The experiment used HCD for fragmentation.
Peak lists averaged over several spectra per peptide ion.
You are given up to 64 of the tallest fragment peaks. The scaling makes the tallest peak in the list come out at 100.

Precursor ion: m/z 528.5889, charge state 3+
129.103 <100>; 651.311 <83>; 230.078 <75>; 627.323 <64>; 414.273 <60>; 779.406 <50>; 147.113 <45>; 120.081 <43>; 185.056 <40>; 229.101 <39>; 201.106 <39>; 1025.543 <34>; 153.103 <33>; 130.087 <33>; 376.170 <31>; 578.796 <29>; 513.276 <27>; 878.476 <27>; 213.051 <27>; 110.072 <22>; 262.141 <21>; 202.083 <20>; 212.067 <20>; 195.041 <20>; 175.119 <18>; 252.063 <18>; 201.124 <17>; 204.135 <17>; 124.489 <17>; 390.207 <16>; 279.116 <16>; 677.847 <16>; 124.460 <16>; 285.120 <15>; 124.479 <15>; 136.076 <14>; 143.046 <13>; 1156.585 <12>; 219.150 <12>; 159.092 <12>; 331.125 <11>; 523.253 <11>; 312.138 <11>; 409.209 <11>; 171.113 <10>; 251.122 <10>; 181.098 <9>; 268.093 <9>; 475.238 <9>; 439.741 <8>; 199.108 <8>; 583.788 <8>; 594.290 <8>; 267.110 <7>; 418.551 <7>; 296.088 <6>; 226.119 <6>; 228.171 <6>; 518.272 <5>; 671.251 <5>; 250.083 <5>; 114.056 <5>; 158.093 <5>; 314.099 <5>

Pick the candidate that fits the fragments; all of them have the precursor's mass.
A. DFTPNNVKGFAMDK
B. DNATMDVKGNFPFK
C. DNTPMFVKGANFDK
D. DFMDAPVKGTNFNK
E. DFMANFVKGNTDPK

Answer: C
How many b and y ions match? 2 for A, 3 for B, 18 for C, 1 for D and 1 for E.

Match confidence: 99%
Interpreted peaks: 129.103 [y1-H2O] | 651.311 [y6] | 230.078 [b2] | 627.323 [y11++] | 779.406 [y7] | 147.113 [y1] | 120.081 [imm. F] | 229.101 [int PM] | 201.106 [int PM-CO] | 1025.543 [y9] | 130.087 [y1-NH3] | 376.170 [int PMF] | 578.796 [y10++] | 513.276 [y9++] | 878.476 [y8] | 213.051 [b2-NH3] | 262.141 [y2] | 202.083 [a2] | 212.067 [b2-H2O] | 390.207 [y7++] | 279.116 [int MF] | 677.847 [y12++] | 1156.585 [y10] | 331.125 [b3] | 523.253 [y4] | 409.209 [y3] | 171.113 [int TP-CO] | 251.122 [int MF-CO] | 181.098 [int TP-H2O] | 475.238 [int PMFV] | 439.741 [y8++] | 199.108 [int TP] | 594.290 [y5] | 418.551 [y11+++] | 228.171 [int VK] | 314.099 [b3-NH3]